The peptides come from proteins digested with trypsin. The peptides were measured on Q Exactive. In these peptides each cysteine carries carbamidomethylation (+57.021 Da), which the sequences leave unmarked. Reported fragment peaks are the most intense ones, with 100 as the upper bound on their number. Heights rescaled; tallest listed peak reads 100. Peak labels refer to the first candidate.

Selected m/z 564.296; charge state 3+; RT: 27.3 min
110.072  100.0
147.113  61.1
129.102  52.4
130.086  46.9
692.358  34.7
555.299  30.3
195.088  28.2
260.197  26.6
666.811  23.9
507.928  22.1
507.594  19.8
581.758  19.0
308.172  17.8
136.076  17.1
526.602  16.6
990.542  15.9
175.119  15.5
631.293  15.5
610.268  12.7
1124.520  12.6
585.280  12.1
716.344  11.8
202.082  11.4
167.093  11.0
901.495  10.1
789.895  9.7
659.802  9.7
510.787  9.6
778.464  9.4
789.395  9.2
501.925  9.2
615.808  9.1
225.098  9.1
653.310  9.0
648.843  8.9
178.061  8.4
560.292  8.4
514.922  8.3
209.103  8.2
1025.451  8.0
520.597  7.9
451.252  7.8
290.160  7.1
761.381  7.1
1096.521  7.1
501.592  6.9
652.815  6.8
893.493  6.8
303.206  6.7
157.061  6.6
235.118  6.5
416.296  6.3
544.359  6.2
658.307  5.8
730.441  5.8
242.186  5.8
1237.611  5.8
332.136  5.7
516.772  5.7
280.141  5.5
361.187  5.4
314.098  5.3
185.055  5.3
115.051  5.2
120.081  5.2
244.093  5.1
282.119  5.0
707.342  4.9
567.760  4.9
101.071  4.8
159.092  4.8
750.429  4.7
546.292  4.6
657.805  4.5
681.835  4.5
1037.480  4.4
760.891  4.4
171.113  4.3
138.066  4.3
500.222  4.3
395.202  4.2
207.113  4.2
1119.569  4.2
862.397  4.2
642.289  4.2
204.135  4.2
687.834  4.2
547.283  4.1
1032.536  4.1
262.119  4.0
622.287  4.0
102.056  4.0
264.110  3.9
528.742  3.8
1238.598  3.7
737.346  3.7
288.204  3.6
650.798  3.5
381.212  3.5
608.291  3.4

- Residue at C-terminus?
  That is lysine (K).

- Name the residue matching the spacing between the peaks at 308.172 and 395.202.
  That is a gap of 87.030, so it matches serine (S) (residue mass 87.032).

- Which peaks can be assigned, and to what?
  147.113 y1+, 260.197 y2+, 750.429 y6+, 510.787 y8++, 648.843 y10++, 692.358 y11++, 760.891 y12++, 507.594 y12+++, 789.395 y13++, 526.602 y13+++, 171.113 b2+, 308.172 b3+, 395.202 b4+, 585.280 b10++, 666.811 b11++, 716.344 b12++, 129.102 y1-H2O+, 130.086 y1-NH3+, 242.186 y2-H2O+, 290.160 b3-H2O+, 653.310 b6-H2O+, 657.805 b11-H2O++, 707.342 b12-H2O++, 167.093 GH-CO internal, 195.088 GH internal, 225.098 HS internal, 244.093 EN internal, 264.110 GHS-H2O internal, 282.119 GHS internal, 102.056 immonium E, 110.072 immonium H, 120.081 immonium F, 136.076 immonium Y, 507.928 y12+++ M+1, 658.307 b11-H2O++ M+1, 789.895 y13++ M+1

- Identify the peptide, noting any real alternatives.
  1) IGHSFENRPMYVLK - 99%
Apparently also in the isolation window: SNEDQSMGNWQIKR (3+, m/z 564.93): 175.119 y1+, 202.082 b2+, 416.296 y3+, 544.359 y4+, 730.441 y5+, 901.495 y7+, 1032.536 y8+, 1119.569 y9+